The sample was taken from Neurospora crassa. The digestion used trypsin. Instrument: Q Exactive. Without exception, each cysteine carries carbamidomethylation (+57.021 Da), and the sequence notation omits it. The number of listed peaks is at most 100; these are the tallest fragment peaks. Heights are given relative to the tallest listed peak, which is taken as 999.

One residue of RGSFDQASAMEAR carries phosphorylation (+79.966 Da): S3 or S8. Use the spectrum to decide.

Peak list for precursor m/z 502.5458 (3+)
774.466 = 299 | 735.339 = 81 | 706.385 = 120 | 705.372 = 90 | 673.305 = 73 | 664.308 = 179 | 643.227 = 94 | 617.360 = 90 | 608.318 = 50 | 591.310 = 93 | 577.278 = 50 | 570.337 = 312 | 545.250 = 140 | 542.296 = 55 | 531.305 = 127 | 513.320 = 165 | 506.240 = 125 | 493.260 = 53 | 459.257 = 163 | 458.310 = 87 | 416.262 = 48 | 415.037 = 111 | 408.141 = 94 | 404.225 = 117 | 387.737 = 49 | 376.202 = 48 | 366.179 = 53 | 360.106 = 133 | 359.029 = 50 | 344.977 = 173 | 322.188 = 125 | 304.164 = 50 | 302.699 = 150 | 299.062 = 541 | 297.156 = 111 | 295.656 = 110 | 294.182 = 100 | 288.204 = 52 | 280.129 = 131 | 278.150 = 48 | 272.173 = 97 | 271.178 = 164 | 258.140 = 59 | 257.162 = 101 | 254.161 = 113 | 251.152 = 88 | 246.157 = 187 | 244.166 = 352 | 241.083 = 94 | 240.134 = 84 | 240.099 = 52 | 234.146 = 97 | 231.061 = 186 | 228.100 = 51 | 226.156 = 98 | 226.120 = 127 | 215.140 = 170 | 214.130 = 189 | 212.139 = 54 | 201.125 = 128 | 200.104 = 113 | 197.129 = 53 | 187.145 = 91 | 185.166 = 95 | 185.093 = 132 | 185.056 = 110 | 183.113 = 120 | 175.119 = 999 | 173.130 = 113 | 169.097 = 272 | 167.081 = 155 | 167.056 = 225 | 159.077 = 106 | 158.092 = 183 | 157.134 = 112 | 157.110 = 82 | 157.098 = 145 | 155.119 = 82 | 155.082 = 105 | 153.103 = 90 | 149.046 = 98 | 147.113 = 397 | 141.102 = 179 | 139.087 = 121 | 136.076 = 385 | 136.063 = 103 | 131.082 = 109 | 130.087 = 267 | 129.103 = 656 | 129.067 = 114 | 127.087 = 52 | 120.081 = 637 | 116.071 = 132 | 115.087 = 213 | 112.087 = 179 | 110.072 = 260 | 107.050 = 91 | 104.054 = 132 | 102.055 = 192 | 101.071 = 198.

The modification is on S3: RGS(ph)FDQASAMEAR. The ion evidence from b5 at 643.227, y6 at 664.308 and y7 at 735.339 matches a modified S3 and not a modification on S8.

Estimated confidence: confident, 99%
Assignments: 101.071 imm(Q) | 102.055 imm(E) | 104.054 imm(M) | 112.087 imm(R-NH3) | 120.081 imm(F) | 157.110 y1-H2O | 158.092 y1-NH3 | 175.119 y1 | 214.130 b2 | 246.157 y2 | 506.240 y4 | 545.250 b5-H3PO4 | 577.278 y5 | 643.227 b5 | 664.308 y6 | 673.305 b6-H3PO4 | 735.339 y7